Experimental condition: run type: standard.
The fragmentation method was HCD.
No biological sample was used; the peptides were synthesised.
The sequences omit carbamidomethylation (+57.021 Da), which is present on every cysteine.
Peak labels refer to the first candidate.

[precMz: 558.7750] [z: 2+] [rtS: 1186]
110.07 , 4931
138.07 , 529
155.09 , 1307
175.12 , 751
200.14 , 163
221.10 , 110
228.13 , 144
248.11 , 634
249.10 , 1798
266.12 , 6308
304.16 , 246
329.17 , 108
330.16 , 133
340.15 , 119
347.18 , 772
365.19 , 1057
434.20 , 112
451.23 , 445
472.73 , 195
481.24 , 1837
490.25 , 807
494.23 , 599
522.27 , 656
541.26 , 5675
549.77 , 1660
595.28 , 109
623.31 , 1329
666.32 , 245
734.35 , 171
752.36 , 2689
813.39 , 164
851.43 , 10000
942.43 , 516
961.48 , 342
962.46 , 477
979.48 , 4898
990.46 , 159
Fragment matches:
ion	m/z
H immonium	110.07
y1	175.12
internal QV-CO	200.14
internal QV	228.13
b2-H2O	248.11
b2-NH3	249.10
b2	266.12
y2	304.16
b3-H2O	347.18
b3	365.19
y3-NH3	434.20
y3	451.23
y8-H2O++	481.24
y8++	490.25
b4	494.23
y4	522.27
prec-H2O++	549.77
b5	595.28
y5	623.31
b6	666.32
y6-H2O	734.35
y6	752.36
b7	813.39
y7	851.43
b8	942.43
y8-H2O	961.48
y8-NH3	962.46
y8	979.48
Likeliest peptide: HQVETAFER
Confidence in the match: 99%
Mods: none; Monoisotopic mass: 1115.5360 Da; Intensity explained: 84%; Precursor neutral mass: 1115.535 Da